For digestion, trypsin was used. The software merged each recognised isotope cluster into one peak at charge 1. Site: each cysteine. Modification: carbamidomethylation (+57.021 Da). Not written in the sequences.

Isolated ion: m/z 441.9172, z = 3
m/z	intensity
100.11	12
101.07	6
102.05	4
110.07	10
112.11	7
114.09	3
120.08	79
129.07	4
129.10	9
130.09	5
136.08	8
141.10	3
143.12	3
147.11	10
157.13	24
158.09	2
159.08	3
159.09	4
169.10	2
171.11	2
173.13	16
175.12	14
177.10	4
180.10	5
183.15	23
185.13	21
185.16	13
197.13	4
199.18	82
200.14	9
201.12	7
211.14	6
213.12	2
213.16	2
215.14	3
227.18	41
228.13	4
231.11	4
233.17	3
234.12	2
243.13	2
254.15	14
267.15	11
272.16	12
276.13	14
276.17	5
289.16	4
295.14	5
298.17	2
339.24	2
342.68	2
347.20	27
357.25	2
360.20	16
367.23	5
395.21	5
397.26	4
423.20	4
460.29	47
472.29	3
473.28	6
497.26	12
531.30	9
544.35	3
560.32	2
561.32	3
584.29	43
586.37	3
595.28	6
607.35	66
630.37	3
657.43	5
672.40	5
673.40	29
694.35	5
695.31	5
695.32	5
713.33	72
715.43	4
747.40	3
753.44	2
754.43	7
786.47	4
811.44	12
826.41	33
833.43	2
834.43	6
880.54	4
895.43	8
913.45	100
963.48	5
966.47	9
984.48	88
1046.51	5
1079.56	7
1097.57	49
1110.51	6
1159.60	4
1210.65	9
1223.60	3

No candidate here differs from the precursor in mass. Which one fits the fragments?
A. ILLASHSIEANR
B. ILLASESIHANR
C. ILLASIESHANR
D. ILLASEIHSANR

Answer: C
b and y ions that find a matching peak: 9 for A, 10 for B, 12 for C and 10 for D.

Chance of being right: 99%
Marked peaks: 913.45 is y8; 984.48 is y9; 199.18 is a2; 713.33 is y6; 1097.57 is y10; 584.29 is y5; 227.18 is b2; 826.41 is y7; 157.13 is int(LA-CO); 185.13 is int(LA); 173.13 is int(SI-CO); 360.20 is y3; 254.15 is int(LAS-H2O); 175.12 is y1; 497.26 is y4; 272.16 is int(LAS); 110.07 is Imm-H; 1210.65 is y11; 966.47 is y9-H2O; 895.43 is y8-H2O; 1079.56 is y10-H2O; 201.12 is int(SI); 695.32 is y6-H2O; 289.16 is y2; 102.05 is Imm-E; 159.08 is int(AS); 215.14 is int(IE-CO); 243.13 is int(IE); 158.09 is y1-NH3